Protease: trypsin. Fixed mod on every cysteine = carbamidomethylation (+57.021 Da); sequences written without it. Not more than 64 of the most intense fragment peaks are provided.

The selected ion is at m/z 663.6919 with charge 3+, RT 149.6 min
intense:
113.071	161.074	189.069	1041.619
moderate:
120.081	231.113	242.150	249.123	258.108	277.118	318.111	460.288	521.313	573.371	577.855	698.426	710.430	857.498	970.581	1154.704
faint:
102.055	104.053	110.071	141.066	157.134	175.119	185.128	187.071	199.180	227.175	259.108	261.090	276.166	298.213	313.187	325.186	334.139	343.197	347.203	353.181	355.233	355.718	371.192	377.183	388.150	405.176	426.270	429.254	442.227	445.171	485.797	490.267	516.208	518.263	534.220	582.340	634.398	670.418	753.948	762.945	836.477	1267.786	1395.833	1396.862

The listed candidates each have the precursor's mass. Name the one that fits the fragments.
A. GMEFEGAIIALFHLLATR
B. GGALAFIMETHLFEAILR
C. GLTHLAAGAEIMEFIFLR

(A)

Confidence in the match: almost certain
Annotation: {"102.055": "E immonium", "104.053": "M immonium", "110.071": "H immonium", "120.081": "F immonium", "157.134": "int(AI-CO)", "161.074": "a2", "175.119": "y1", "185.128": "int(AI)", "187.071": "int(EG)", "189.069": "b2", "199.180": "int(II-CO)", "227.175": "int(II)", "242.150": "int(GAI)", "249.123": "int(EF-CO)", "258.108": "int(EGA)", "259.108": "int(EF-H2O)", "261.090": "int(ME)", "276.166": "y2", "277.118": "int(EF)", "298.213": "int(AII)", "318.111": "b3", "334.139": "int(FEG)", "347.203": "y3", "355.233": "int(GAII)", "355.718": "y6++", "371.192": "int(EGAI)", "405.176": "int(FEGA)", "429.254": "y7++", "460.288": "y4", "485.797": "y8++", "521.313": "y9++", "573.371": "y5", "577.855": "y10++", "634.398": "y11++", "698.426": "y13++", "710.430": "y6", "753.948": "y14-H2O++", "762.945": "y14++", "836.477": "y15++", "857.498": "y7", "970.581": "y8", "1041.619": "y9", "1154.704": "y10", "1267.786": "y11", "1395.833": "y13"}